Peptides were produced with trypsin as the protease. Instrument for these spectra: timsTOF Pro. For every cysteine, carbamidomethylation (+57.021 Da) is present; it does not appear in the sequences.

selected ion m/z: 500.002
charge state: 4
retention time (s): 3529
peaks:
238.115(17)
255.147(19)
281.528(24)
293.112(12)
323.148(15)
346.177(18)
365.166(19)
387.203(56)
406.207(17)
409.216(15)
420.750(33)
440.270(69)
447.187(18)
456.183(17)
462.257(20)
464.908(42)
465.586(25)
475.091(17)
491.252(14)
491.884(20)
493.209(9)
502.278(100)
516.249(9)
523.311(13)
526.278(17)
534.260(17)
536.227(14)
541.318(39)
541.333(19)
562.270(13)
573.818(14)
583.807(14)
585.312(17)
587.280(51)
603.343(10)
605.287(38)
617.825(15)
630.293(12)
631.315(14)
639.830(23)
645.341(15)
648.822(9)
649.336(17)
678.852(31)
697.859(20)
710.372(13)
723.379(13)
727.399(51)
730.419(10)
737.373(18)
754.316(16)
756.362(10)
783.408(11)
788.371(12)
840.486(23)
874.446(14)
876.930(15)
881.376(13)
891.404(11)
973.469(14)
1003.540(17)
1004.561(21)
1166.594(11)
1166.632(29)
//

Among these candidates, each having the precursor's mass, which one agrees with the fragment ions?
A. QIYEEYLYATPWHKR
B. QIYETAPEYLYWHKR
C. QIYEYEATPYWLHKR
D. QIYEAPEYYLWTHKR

(D)

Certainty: 99%
Explained peaks: 293.112: internal YE | 387.203: b3-H2O | 420.750: y6^2+ | 440.270: y3 | 464.908: y10^3+ | 502.278: y7^2+ | 516.249: b4-H2O | 523.311: y4-H2O | 534.260: b4 | 541.318: y4 | 583.807: y8^2+ | 587.280: b5-H2O | 605.287: b5 | 710.372: y5-NH3 | 723.379: y11-H2O^2+ | 727.399: y5 | 788.371: y12-NH3^2+ | 840.486: y6 | 1003.540: y7 | 1166.594: y8